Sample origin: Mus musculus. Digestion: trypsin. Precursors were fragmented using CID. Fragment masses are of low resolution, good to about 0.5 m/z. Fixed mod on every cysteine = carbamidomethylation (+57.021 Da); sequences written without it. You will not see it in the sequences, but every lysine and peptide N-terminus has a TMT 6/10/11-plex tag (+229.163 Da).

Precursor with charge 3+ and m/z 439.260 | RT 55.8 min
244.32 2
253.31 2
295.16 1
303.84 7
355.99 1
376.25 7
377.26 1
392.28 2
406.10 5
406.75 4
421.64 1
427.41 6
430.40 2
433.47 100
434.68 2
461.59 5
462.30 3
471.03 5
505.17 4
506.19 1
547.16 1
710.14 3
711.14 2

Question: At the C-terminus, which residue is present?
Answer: Lysine (K).

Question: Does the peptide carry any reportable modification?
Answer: Negative.

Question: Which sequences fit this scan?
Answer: FLGYTEK
Assignment confidence: high

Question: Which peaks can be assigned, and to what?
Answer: 376.25 [y1] | 505.17 [y2] | 303.84 [y3 2+] | 710.14 [b4] | 406.10 [b5 2+] | 433.47 [precursor-H2O 3+] | 506.19 [y2 iso1]

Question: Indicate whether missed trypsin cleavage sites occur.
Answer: There are none.

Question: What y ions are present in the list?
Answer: y1, y2 and y3.

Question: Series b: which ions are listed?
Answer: b4 and b5.